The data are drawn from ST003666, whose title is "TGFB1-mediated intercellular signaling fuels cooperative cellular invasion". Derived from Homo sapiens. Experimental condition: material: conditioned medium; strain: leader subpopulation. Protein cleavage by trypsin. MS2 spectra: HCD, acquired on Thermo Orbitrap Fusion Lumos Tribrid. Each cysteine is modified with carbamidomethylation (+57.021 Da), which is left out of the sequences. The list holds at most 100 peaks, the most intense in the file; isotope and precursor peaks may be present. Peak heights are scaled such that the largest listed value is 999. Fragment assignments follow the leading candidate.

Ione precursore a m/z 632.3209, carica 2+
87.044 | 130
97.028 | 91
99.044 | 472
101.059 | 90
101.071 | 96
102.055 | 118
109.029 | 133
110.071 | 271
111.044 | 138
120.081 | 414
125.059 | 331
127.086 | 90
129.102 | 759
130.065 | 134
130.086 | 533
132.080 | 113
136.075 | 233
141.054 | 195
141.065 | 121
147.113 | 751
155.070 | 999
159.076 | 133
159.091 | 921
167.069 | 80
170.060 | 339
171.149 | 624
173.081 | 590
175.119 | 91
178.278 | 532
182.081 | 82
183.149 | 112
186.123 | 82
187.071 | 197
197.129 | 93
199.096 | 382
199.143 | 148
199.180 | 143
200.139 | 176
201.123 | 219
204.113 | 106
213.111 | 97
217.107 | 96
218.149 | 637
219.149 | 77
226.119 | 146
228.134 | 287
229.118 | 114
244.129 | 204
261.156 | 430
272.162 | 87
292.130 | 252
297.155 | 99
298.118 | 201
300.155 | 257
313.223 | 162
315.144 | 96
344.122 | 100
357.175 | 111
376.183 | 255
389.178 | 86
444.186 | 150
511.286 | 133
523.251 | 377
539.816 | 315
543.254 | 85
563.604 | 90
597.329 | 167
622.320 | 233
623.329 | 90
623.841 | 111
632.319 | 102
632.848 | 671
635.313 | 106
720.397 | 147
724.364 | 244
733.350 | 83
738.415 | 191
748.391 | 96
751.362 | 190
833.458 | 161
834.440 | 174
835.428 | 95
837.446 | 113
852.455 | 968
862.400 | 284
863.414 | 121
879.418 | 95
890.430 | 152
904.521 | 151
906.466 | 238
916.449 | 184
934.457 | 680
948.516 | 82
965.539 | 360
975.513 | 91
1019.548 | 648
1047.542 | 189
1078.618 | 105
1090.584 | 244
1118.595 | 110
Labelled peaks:
  101.071 imm(Q)
  102.055 imm(E)
  120.081 imm(F)
  129.102 y1-H2O
  130.086 y1-NH3
  147.113 y1
  159.091 imm(W)
  171.149 a2
  199.143 b2
  244.129 y2-NH3
  261.156 y2
  357.175 int. QEV
  376.183 y3
  444.186 int. WQE
  523.251 y4
  543.254 int. VWQE
  622.320 y5
  623.329 y5 13C
  632.319 parent 2+
  724.364 b6-NH3
  733.350 y6-H2O
  751.362 y6
  862.400 y7-NH3
  879.418 y7
ID: VVWQEVFDNK
P(correct): 99%
Mods: none
Chemical formula: C59H86N14O17
Calculated monoisotopic mass: 1262.6295 Da
Mass error: -1.8 ppm
Neutral mass: 1262.627 Da